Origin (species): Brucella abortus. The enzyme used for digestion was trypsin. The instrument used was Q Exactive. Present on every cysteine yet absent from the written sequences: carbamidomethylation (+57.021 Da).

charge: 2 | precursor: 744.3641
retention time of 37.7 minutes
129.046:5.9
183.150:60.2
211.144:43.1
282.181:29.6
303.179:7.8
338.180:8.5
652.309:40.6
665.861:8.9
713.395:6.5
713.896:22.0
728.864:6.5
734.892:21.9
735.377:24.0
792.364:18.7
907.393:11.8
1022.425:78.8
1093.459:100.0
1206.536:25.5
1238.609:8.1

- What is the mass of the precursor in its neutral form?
  Result 1486.714 Da; calc: (m/z − 1.00728) × 2.

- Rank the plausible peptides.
  LAPLAN[Deamidated]DTMQEQR
Est. probability: 99%

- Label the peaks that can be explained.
  183.150 is int. PL-CO, 211.144 is int. PL, 282.181 is b3, 303.179 is y2, 652.309 is y11 2+, 792.364 is y6, 907.393 is y7, 1022.425 is y8, 1093.459 is y9, 1206.536 is y10

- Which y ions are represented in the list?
  y2, y6, y7, y8, y9, y10 and y11.

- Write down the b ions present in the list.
  b3.

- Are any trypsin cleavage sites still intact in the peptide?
  No missed sites.

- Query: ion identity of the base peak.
  Peak at m/z 1093.459, assigned y9: the last 9 residues (ANDTMQEQR), charge 1+.